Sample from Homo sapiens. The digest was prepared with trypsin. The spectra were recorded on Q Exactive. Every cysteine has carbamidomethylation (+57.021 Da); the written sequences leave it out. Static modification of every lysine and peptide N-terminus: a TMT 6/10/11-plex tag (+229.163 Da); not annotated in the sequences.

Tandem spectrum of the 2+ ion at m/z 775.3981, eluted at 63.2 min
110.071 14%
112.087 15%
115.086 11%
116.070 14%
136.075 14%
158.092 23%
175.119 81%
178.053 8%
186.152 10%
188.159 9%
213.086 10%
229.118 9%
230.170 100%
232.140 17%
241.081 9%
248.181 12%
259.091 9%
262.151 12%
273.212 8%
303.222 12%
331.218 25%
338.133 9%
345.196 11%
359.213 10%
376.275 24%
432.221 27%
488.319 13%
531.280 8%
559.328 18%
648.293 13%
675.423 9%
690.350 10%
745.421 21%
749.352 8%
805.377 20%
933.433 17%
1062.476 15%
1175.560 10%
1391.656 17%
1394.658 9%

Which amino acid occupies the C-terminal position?
R, arginine.

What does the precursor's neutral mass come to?
(m/z − 1.00728) × 2 = 1548.782 Da.

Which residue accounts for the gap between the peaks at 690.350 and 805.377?
The residue mass of asparagine (N) with deamidation is 115.027, which matches the gap of 115.027.

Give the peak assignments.
175.119 is y1 +R; 488.319 is y4 +LVT; 745.421 is y6 +QE; 331.218 is b1 +T; 690.350 is b4 +TEE; 805.377 is b5 +N[+0.9840]; 933.433 is b6 +Q; 1062.476 is b7 +E; 1175.560 is b8 +L; 158.092 is y1-NH3; 303.222 is a1; 112.087 is immonium R-NH3; 230.170 is whole tag

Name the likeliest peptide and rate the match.
TTEEN[+0.9840]QELVTR (99%)

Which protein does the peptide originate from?
Autophagy-related protein 16-1 (ATG16L1, Q676U5), residues 183 to 193.